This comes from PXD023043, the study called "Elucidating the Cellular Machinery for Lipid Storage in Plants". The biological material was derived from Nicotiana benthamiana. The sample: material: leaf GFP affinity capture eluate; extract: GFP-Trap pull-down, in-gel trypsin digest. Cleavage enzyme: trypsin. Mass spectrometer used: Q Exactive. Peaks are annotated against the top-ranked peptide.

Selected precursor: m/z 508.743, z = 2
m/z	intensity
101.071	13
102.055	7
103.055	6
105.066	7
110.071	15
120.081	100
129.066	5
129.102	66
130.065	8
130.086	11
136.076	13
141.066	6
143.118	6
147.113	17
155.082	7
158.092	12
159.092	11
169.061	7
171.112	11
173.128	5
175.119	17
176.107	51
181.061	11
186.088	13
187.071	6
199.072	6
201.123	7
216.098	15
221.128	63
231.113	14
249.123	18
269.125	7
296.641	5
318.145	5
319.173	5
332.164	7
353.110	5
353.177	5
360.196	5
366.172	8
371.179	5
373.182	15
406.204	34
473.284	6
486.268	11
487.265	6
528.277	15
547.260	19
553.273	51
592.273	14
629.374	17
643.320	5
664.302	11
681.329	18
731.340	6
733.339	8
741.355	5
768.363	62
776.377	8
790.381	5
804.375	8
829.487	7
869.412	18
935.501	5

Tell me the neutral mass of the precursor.
Result 1015.471 Da; calc: (m/z − 1.00728) × 2.

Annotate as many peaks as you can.
101.071: imm(Q), 120.081: imm(F), 158.092: y1-NH3, 175.119: y1, 216.098: internal SQ, 221.128: a2, 231.113: b2-H2O, 249.123: b2, 318.145: b3-H2O, 319.173: y3, 332.164: y6-H2O²⁺, 406.204: y4, 553.273: y5, 664.302: y6-NH3, 681.329: y6, 768.363: y7, 869.412: y8

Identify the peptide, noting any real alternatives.
FTSQFSSGR
Match confidence: confident
Also possible: none found
Likely also present: GQTVGVIGAGR/2 at m/z 507.79, with 186.088: b2, 360.196: y4, 473.284: y5, 629.374: y7, 829.487: y9